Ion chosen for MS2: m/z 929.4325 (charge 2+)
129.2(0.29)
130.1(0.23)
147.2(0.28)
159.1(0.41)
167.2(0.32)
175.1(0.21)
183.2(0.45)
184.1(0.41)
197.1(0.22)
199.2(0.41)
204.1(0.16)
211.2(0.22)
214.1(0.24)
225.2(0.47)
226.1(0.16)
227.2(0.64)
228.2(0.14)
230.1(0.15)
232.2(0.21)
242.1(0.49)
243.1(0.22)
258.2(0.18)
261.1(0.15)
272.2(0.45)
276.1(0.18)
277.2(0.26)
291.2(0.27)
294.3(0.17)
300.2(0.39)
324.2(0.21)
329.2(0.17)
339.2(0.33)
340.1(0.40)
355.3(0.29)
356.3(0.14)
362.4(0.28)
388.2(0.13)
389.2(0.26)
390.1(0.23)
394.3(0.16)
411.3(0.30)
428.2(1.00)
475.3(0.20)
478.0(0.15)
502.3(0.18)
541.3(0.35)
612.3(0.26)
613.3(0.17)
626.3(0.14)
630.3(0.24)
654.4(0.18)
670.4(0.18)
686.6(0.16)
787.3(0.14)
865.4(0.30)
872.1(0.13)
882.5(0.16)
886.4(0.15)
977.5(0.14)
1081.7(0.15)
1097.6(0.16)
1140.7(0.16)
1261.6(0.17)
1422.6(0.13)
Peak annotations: [(147.2, "y1+ +K"), (204.1, "y2+ +G"), (291.2, "y3+ +S"), (362.4, "y4+ +A"), (475.3, "y5+ +I"), (612.3, "y6+ +H"), (886.4, "y8+ +C(cam)N"), (1261.6, "y11+ +FDL"), (129.2, "y1-H2O+"), (1097.6, "y10-NH3+"), (242.1, "b2-NH3+"), (339.2, "b3-NH3+")]
Peptide candidates:
1) (pyro)-QM(ox)PLQFDLC(cam)NHIASGK 98%
Modifications: cyclisation to pyroglutamate on the N-terminus, oxidation on M2 and carbamidomethylation on C9
Mass error: -2.4 ppm
Share of listed intensity explained: 19%
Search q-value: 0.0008
Protein match: Zinc finger CCCH domain-containing protein 7A (ZC3H7A, Q8IWR0)
Protein positions: 767-782
Species: Homo sapiens
Observed mass: 1856.850 Da
Residues whose order the peaks leave open: Q1-Q5, F6-L8, C9-N10

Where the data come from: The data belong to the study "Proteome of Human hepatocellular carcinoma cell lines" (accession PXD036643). The specimen is from Homo sapiens. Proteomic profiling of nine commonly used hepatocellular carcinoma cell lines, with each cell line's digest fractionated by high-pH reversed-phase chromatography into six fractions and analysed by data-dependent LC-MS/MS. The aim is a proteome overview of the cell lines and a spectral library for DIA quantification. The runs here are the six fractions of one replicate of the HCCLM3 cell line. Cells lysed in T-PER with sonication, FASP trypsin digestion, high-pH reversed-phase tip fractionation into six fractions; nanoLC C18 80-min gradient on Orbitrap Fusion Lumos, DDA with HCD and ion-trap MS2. Recorded for this sample: run type: fraction series; strain: HCCLM3; material: cultured cells; health: hepatocellular carcinoma; medium: DMEM with 10% fetal bovine serum; extract: whole-cell lysate tryptic peptides, high-pH reversed-phase fractionated; fraction: 6. The proteins underwent trypsin digestion. Which fragmentation method? HCD. MS2 resolution: low (0.5 m/z tolerance).